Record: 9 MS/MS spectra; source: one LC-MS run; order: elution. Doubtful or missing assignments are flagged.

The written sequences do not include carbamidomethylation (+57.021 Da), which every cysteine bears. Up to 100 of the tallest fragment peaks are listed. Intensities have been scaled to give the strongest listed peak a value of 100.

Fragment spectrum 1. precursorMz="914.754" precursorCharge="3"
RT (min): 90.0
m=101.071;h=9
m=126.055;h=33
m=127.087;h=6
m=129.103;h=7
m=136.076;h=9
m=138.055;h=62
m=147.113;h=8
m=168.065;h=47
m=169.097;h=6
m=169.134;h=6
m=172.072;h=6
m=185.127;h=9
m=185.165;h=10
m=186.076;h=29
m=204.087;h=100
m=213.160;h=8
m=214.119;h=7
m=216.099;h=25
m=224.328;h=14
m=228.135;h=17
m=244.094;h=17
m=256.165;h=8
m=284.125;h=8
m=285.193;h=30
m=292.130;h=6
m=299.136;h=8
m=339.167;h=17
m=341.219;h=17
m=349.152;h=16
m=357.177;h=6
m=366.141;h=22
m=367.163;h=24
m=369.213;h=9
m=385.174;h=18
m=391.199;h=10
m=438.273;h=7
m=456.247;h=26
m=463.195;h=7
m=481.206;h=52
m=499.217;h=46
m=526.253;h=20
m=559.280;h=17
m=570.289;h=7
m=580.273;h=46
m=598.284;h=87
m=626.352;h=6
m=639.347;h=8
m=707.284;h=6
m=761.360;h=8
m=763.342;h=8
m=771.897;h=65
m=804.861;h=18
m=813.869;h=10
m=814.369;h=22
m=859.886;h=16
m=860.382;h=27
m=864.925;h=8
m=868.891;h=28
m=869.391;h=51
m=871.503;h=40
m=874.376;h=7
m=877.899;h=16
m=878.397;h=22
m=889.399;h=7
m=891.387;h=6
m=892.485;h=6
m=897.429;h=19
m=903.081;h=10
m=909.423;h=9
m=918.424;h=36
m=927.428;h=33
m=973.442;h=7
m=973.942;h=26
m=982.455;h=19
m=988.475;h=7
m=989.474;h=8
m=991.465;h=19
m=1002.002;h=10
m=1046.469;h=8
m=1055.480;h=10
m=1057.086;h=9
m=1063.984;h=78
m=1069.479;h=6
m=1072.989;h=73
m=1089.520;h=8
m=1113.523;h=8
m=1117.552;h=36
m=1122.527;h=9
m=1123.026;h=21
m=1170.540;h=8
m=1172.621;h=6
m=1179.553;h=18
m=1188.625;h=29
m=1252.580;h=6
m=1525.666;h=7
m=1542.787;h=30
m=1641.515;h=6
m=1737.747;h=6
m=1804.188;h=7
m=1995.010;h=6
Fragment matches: y1 (147.113); y10 (1089.520); y11 (1252.580); y14 (1525.666); y14 2+ (763.342); y15 2+ (813.869); y16 2+ (877.899); y17 2+ (927.428); y18 2+ (991.465); y19 2+ (1072.989); y20 2+ (1122.527); y21 2+ (1179.553); b3 (284.125); b4 (385.174); b5 (499.217); b6 (598.284); b8 (889.399); b9 (988.475); y1-H2O (129.103); y15-H2O 2+ (804.861); y16-H2O 2+ (868.891); y16-NH3 2+ (869.391); y17-H2O 2+ (918.424); y18-H2O 2+ (982.455); y19-H2O 2+ (1063.984); y20-H2O 2+ (1113.523); y21-H2O 2+ (1170.540); b4-H2O (367.163); b5-H2O (481.206); b6-H2O (580.273); b16-NH3 (1737.747); a4 (357.177); a6 (570.289); int(NV) (214.119); int(TN) (216.099); int(QV) (228.135); int(YQ) (292.130); int(VYQ) (391.199); immonium Q (101.071); immonium Y (136.076); y16 2+ isotope (878.397); b9 isotope (989.474); y20 2+ isotope (1123.026)
Peptide call: (pyro)-QATTNVYQVQTGSEYTDTSNHSSLK (99%)

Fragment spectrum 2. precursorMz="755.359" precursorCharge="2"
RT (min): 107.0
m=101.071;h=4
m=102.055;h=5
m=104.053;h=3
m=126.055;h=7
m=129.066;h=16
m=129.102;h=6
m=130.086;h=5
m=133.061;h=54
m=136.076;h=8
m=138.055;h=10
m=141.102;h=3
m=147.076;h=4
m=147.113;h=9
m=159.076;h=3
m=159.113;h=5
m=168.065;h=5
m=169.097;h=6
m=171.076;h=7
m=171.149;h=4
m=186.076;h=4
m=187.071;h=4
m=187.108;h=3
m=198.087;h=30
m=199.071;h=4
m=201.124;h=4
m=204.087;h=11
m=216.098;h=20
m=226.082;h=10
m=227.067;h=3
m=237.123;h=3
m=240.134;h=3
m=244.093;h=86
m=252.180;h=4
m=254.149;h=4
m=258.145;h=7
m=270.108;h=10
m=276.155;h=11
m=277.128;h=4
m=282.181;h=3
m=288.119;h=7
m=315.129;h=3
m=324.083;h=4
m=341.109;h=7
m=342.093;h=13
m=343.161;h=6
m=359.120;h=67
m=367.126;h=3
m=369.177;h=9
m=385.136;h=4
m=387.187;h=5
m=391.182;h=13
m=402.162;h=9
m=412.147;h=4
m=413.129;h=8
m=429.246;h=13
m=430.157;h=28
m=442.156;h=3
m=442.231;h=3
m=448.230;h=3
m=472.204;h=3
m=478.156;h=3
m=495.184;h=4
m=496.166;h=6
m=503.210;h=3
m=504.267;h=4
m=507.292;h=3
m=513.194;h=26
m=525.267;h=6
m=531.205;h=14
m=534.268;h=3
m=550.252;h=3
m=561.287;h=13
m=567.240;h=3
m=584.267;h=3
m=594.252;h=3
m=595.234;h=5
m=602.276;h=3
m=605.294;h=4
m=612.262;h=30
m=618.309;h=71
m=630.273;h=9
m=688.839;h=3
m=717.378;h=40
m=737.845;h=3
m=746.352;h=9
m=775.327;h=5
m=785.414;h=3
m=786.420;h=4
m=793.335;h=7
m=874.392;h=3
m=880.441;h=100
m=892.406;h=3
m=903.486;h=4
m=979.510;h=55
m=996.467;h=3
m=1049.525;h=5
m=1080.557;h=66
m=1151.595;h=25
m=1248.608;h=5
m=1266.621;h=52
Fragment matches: y1 (147.113); y2 (276.155); y3 (391.182); y4 (504.267); y5 (561.287); y6 (618.309); y7 (717.378); y8 (880.441); y9 (979.510); y10 (1080.557); y11 (1151.595); y12 (1266.621); b2 (244.093); b3 (359.120); b4 (430.157); b5 (531.205); b6 (630.273); b7 (793.335); b8 (892.406); y1-H2O (129.102); y1-NH3 (130.086); y2-H2O (258.145); y12-H2O (1248.608); y13-H2O 2+ (688.839); b2-H2O (226.082); b2-NH3 (227.067); b3-H2O (341.109); b3-NH3 (342.093); b4-H2O (412.147); b4-NH3 (413.129); b5-H2O (513.194); b6-H2O (612.262); b7-H2O (775.327); b8-H2O (874.392); a2 (216.098); a4 (402.162); a5 (503.210); a6 (602.276); precursor-H2O 2+ (746.352); int(DA-CO) (159.076); int(DA) (187.071); int(TV) (201.124); int(DAT-H2O) (270.108); int(DAT) (288.119); int(QDA) (315.129); int(GGLD) (343.161); int(DATV) (387.187); immonium Q (101.071); immonium E (102.055); immonium Y (136.076)
Peptide call: N(deam)QDATVYVGGLDEK (85%); or NQ(deam)DATVYVGGLDEK (15%)

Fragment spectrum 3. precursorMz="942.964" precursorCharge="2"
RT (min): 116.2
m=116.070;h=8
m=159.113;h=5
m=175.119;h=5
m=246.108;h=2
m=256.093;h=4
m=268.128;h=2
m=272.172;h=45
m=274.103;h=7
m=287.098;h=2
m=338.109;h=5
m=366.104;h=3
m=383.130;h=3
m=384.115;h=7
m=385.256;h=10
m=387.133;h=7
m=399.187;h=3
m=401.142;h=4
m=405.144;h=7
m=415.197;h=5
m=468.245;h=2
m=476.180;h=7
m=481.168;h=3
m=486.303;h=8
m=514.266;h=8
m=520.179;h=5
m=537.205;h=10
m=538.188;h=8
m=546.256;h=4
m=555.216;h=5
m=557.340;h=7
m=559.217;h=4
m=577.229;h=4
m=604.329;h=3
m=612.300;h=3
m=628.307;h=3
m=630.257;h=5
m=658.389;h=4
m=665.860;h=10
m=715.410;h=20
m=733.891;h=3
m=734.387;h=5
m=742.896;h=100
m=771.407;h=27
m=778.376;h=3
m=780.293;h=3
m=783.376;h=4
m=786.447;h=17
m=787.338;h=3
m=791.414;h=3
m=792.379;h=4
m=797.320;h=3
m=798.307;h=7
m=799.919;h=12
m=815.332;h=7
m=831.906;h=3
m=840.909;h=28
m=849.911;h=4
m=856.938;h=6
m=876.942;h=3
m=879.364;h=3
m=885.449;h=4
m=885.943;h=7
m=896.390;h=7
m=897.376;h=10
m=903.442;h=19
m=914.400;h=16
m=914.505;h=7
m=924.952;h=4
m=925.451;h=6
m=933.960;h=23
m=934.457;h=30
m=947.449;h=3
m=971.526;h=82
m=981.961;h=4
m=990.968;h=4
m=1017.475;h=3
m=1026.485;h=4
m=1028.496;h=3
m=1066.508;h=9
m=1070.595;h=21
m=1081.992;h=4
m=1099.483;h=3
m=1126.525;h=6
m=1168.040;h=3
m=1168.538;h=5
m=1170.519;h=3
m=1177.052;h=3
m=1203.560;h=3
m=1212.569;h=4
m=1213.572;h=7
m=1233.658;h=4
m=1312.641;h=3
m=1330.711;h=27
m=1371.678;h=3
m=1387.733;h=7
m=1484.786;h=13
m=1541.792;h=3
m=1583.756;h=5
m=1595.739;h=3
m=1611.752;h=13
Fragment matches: y1 (175.119); y2 (272.172); y3 (385.256); y4 (486.303); y5 (557.340); y6 (658.389); y7 (715.410); y8 (786.447); y9 (914.505); y10 (971.526); y11 (1070.595); y12 (1233.658); y13 (1330.711); y13 2+ (665.860); y14 (1387.733); y15 (1484.786); y15 2+ (742.896); y16 2+ (771.407); y17 2+ (799.919); y18 2+ (856.938); y19 2+ (885.449); b3 (287.098); b5 (401.142); b7 (555.216); b9 (815.332); b10 (914.400); b12 (1099.483); b13 (1170.519); y15-H2O 2+ (733.891); y15-NH3 2+ (734.387); y19-NH3 2+ (876.942); b5-H2O (383.130); b5-NH3 (384.115); b6-NH3 (481.168); b7-H2O (537.205); b7-NH3 (538.188); b9-H2O (797.320); b9-NH3 (798.307); b10-H2O (896.390); b10-NH3 (897.376); b18-H2O (1595.739); a9 (787.338); precursor-H2O 2+ (933.960); precursor-NH3 2+ (934.457); int(PGPY) (415.197); int(PGPYV) (514.266); y19 2+ isotope (885.943)
Peptide call: N(deam)GNGGPGPYVGQAGTATLPR (65%); or NGN(deam)GGPGPYVGQAGTATLPR (35%)

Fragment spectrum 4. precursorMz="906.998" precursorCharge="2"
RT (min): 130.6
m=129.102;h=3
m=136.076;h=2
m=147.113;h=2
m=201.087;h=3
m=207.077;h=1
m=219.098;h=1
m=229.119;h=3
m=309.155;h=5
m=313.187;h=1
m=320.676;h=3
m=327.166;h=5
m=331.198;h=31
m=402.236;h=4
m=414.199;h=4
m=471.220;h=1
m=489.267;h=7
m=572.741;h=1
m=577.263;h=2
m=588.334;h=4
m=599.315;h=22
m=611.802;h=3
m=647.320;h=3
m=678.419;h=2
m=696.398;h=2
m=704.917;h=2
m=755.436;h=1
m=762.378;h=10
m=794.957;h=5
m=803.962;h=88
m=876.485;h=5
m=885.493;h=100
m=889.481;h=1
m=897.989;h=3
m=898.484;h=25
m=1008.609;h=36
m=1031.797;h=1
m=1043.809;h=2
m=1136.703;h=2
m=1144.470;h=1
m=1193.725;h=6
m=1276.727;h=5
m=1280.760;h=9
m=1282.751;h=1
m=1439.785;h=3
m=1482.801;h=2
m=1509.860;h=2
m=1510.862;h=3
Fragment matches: y1 (147.113); y3 (331.198); y4 (402.236); y5 (489.267); y6 (588.334); y10 (1008.609); y11 (1136.703); y12 (1193.725); y13 (1280.760); y14 2+ (704.917); y15 (1509.860); y15 2+ (755.436); y16 2+ (803.962); b1 (207.077); b14 (1482.801); y1-H2O (129.102); y3-H2O (313.187); y14-NH3 2+ (696.398); y16-H2O 2+ (794.957); precursor-H2O 2+ (897.989); precursor-NH3 2+ (898.484); int(PTQ-H2O) (309.155); int(PTQ) (327.166); int(PTQS) (414.199); int(PTQSG) (471.220); int(PTQSGK) (599.315); immonium Y (136.076); y15 isotope (1510.862)
Peptide call: (carb)-YPTQSGKPPLLVSAPSK (99%)

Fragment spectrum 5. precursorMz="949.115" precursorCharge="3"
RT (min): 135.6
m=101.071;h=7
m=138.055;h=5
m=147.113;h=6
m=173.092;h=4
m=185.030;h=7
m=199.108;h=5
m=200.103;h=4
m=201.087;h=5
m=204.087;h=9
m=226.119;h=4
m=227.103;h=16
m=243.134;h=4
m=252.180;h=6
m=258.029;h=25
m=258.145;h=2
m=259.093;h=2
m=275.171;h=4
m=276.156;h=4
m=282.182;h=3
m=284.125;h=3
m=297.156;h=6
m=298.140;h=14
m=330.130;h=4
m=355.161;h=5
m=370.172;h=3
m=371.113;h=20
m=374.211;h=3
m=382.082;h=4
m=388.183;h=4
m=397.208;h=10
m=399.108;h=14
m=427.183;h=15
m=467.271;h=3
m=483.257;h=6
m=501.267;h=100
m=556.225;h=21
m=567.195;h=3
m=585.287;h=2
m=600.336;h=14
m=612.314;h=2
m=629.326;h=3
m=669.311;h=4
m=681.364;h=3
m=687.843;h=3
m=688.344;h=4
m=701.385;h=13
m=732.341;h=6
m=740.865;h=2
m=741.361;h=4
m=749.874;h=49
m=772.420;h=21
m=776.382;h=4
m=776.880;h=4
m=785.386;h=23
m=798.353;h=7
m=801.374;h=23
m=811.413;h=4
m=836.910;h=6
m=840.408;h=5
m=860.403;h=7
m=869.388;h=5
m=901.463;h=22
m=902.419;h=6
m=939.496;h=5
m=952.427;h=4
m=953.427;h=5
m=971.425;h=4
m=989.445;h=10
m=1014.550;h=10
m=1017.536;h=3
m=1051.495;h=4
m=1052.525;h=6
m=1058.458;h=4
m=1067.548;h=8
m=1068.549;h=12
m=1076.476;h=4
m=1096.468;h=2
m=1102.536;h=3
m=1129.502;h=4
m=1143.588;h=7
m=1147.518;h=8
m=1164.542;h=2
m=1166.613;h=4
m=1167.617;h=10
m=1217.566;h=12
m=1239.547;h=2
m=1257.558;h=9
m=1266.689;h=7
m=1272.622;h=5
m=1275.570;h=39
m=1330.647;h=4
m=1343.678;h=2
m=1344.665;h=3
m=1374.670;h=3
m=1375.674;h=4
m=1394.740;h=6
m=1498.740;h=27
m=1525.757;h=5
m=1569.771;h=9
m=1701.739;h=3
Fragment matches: y1 (147.113); y2 (276.156); y4 (501.267); y5 (600.336); y6 (701.385); y7 (772.420); y8 (901.463); y9 (1014.550); y10 (1143.588); y11 (1272.622); y12 (1343.678); y14 (1569.771); y14 2+ (785.386); b7 (732.341); b9 (860.403); b10 (989.445); b11 (1076.476); b12 (1147.518); b13 (1275.570); b17 (1701.739); y2-H2O (258.145); y4-H2O (483.257); y14-H2O 2+ (776.382); y14-NH3 2+ (776.880); y15-H2O 2+ (840.408); b6-H2O (585.287); b10-H2O (971.425); b11-H2O (1058.458); b12-H2O (1129.502); b13-H2O (1257.558); int(AT) (173.092); int(PE-CO) (199.108); int(AQ) (200.103); int(AE) (201.087); int(QP) (226.119); int(PE) (227.103); int(EL) (243.134); int(EE) (259.093); int(AQP) (297.156); int(PEA) (298.140); int(EAE) (330.130); int(QPE) (355.161); int(PEAE) (427.183); int(PEAEE) (556.225); int(PEAEEL) (669.311); immonium Q (101.071)
Peptide call: IGTETTEGAESAQPEAEELEATVPQEK as its M+1 isotope (90%)

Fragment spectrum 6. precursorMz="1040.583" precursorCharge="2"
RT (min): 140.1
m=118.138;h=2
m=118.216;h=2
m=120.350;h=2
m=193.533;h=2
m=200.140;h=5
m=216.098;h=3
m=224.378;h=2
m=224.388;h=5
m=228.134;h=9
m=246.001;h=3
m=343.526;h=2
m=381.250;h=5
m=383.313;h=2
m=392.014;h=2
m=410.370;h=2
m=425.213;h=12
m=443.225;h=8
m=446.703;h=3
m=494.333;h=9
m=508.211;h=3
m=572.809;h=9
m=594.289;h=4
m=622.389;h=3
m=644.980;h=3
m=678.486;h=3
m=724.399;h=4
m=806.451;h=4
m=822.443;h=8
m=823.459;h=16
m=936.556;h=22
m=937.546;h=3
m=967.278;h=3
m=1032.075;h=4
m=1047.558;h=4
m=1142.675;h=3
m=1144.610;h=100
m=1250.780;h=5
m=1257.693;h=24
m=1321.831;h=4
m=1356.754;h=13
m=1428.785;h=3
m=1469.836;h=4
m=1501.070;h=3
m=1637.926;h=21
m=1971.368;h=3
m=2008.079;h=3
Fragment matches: y8 (822.443); y10 (1047.558); y11 (1144.610); y11 2+ (572.809); y12 (1257.693); y13 (1356.754); y14 (1469.836); y16 (1637.926); b2 (228.134); b4 (443.225); b7 (724.399); b8 (823.459); b9 (936.556); b4-H2O (425.213); b6-NH3 (594.289); a2 (200.140); precursor-NH3 2+ (1032.075); int(SQ) (216.098); int(PALV) (381.250); int(PALVI) (494.333)
Peptide call: QVSQPALVIPPQPPTTGPPR (90%)

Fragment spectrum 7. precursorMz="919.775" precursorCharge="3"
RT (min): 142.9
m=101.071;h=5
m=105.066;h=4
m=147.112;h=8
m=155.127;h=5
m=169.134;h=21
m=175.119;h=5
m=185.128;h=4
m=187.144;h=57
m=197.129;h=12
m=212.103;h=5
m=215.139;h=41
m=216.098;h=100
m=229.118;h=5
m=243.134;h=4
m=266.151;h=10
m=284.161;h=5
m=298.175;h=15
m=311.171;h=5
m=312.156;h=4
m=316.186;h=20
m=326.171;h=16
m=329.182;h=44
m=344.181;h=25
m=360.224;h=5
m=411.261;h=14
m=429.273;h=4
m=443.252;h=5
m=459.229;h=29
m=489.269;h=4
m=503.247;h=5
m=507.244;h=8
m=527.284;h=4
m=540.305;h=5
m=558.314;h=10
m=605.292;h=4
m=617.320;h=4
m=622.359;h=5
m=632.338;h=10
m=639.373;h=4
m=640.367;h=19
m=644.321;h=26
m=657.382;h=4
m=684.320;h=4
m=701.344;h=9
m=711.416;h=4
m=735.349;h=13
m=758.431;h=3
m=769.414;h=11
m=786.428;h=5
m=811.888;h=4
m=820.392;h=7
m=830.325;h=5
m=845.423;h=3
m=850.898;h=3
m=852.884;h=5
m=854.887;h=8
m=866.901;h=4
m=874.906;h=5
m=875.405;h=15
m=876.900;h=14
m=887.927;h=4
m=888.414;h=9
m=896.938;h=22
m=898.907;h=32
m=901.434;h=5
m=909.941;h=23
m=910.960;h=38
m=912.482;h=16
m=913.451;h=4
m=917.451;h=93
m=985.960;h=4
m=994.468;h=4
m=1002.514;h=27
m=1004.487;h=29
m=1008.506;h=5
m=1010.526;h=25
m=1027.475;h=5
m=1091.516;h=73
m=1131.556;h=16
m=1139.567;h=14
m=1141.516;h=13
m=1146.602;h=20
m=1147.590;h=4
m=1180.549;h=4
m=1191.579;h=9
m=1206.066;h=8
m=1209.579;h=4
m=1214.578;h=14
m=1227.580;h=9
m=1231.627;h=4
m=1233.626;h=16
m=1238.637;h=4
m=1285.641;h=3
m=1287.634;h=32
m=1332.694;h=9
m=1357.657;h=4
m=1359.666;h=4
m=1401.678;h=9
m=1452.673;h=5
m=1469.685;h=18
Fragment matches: y1 (175.119); y5 (632.338); y7 (820.392); y8 (917.451); y8 2+ (459.229); y9 (1004.487); y10 (1091.516); y12 (1287.634); y12 2+ (644.321); y13 (1401.678); y13 2+ (701.344); y19 2+ (994.468); y23 2+ (1214.578); b2 (216.098); b3 (329.182); b5 (527.284); b6 (640.367); b7 (769.414); b12 (1227.580); b14 (1469.685); y19-NH3 2+ (985.960); y23-NH3 2+ (1206.066); b3-H2O (311.171); b3-NH3 (312.156); b6-H2O (622.359); b12-H2O (1209.579); b14-NH3 (1452.673); precursor-H2O 3+ (913.451); int(PV-CO) (169.134); int(TL-CO) (187.144); int(PV) (197.129); int(NP) (212.103); int(TL) (215.139); int(LE) (243.134); int(PVS-H2O) (266.151); int(PVS) (284.161); int(TLE-H2O) (326.171); int(TLE) (344.181); int(PTLEQD) (684.320); immonium Q (101.071)
Peptide call: SQLPTLEQDGGTQNPVSSPGMSQELR as its M+1 isotope (90%)

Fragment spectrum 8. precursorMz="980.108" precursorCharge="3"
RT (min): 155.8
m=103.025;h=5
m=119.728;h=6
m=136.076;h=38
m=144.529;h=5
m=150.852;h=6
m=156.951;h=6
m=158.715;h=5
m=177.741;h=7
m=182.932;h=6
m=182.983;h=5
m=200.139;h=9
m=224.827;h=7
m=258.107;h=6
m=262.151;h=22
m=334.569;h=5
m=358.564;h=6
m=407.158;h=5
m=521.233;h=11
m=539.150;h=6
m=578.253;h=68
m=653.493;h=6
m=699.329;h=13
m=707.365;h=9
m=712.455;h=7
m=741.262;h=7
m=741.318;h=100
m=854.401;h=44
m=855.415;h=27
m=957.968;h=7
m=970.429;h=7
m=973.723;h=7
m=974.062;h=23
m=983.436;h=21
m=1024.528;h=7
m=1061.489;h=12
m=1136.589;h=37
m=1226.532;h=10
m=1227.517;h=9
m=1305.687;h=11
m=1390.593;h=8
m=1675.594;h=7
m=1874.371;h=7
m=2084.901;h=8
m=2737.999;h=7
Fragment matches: y2 (262.151); y5 (521.233); y6 (578.253); y7 (741.318); y8 (854.401); y9 (983.436); y11 (1226.532); b7 (699.329); b9 (855.415); int(QE) (258.107); int(YDQ) (407.158); immonium Y (136.076)
Peptide call: AALDEAQGVGLDSTGYYDQEIYGGSDSR as its M+1 isotope (90%)

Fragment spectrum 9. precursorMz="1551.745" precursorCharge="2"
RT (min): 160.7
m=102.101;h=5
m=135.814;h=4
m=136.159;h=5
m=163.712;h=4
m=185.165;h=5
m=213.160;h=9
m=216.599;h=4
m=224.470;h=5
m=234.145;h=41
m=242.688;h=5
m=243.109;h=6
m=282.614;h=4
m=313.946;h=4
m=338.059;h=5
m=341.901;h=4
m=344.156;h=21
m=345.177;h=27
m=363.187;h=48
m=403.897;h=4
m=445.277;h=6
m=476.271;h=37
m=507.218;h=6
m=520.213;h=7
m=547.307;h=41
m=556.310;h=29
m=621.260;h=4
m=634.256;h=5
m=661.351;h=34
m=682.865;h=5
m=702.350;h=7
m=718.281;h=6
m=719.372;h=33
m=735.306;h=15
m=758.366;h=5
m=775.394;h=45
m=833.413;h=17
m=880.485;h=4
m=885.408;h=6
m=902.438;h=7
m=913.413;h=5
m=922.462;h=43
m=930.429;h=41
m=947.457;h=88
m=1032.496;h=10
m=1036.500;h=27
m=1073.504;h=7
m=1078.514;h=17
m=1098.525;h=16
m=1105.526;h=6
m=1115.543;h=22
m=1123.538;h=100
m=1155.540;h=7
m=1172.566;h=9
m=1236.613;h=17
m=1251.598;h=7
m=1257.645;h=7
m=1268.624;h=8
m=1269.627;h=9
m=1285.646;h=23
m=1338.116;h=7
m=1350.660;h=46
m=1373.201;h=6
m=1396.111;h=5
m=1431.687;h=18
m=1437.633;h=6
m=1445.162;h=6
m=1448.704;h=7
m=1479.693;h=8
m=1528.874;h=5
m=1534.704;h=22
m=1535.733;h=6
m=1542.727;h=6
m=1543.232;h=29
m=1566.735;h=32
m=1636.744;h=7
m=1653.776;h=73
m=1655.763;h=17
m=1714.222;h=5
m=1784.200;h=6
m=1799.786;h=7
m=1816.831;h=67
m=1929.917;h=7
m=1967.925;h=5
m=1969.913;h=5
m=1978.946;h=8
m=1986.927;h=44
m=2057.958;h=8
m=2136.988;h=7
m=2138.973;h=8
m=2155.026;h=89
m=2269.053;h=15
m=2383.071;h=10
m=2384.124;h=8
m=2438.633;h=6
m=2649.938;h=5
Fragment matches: y2 (234.145); y3 (363.187); y4 (476.271); y5 (547.307); y6 (661.351); y7 (775.394); y8 (922.462); y9 (1036.500); y10 (1123.538); y11 (1236.613); y12 (1350.660); y13 (1479.693); y14 (1566.735); y15 (1653.776); y16 (1816.831); y17 (1929.917); y18 (1986.927); y19 (2057.958); y20 (2155.026); y21 (2269.053); y26 2+ (1445.162); b2 (213.160); b5 (556.310); b6 (719.372); b7 (833.413); b8 (947.457); b10 (1115.543); b11 (1172.566); b12 (1285.646); b13 (1448.704); b14 (1535.733); b18 (1978.946); y3-H2O (345.177); y7-NH3 (758.366); y10-H2O (1105.526); y15-NH3 (1636.744); y16-NH3 (1799.786); y18-NH3 (1969.913); y20-H2O (2136.988); b6-NH3 (702.350); b8-NH3 (930.429); b10-NH3 (1098.525); b11-NH3 (1155.540); b12-NH3 (1268.624); b13-NH3 (1431.687); a2 (185.165); precursor-NH3 2+ (1542.727); int(NQ) (243.109); int(TNQ) (344.156); int(TNQY) (507.218); int(NQYN) (520.213); b12-NH3 isotope (1269.627); precursor-NH3 2+ isotope (1543.232)
Peptide call: VITNQYNNPAGLYSSENISNFNNALESK as its M+1 isotope (90%)

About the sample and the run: Origin (species): Homo sapiens. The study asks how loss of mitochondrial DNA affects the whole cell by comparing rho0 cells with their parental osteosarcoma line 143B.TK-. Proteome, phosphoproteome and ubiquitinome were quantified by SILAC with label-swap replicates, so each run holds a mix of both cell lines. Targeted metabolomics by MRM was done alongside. Conditions of this sample: material: cells; strain: 143B.TK- and its rho0 derivative (mixed); method: SILAC labelling, Q Exactive; silac mix: rho0 cells versus parental 143B.TK- cells. The proteins had been digested by trypsin. Acquired with HCD fragmentation.